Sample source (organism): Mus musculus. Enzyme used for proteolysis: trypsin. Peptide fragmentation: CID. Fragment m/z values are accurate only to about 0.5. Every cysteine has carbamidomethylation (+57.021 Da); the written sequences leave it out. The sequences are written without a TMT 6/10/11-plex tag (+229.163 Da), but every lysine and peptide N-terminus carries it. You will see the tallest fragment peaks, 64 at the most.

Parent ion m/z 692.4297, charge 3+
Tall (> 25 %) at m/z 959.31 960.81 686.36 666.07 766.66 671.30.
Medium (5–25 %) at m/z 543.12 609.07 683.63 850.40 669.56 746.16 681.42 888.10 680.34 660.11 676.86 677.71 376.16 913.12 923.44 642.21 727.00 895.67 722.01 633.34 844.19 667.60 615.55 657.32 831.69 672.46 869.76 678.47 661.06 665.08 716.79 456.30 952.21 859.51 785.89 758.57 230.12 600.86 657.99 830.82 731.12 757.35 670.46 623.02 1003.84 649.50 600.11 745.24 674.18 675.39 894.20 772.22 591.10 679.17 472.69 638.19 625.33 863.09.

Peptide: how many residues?
Residues: 14.

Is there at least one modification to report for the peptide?
The answer is no.

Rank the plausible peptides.
ALEVIRPAHILQEK
How sure: 0.99

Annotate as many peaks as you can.
- y1, 376.16
- b6²⁺, 456.30
- b3, 543.12
- b9²⁺, 609.07
- y3, 633.34
- b4, 642.21
- parent-H2O³⁺, 686.36
- b11²⁺, 722.01
- y4, 746.16
- b12²⁺, 785.89
- y12²⁺, 831.69
- b13²⁺, 850.40
- y5, 859.51
- y13²⁺, 888.10

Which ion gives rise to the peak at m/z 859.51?
That's y5 at m/z 859.51, in other words the last 5 residues (ILQEK), charge 1+.